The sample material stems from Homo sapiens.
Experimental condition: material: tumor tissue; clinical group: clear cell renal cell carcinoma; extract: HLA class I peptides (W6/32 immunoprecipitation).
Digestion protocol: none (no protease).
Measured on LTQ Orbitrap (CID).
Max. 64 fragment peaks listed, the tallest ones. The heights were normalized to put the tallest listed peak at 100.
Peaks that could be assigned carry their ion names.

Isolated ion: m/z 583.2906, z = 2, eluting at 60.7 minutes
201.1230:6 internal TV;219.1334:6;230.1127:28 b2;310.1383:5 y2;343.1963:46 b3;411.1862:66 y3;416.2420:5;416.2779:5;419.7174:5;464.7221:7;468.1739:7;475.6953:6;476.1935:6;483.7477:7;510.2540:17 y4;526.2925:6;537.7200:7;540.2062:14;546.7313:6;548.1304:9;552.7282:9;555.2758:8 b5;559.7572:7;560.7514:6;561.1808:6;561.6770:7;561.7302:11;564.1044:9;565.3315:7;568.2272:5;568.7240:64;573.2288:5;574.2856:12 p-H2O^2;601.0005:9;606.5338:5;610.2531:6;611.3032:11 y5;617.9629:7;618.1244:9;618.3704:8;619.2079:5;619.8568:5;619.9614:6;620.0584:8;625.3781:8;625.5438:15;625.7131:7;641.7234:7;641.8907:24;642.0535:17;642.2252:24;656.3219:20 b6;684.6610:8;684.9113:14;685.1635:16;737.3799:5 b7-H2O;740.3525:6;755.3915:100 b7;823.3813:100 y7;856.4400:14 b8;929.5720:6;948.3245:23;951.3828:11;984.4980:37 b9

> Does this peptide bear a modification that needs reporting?
No, none.

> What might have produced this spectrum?
TQIPDTVTQY - confident, 99%

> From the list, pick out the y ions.
y2, y3, y4, y5 and y7.

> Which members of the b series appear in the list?
b2, b3, b5, b6, b7, b8 and b9.

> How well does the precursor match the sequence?
The error is +0.3 ppm relative to the theoretical m/z of 583.2904.

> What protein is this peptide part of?
Amino acid transporter heavy chain SLC3A1 (SLC3A1, Q07837), residues 334 to 343.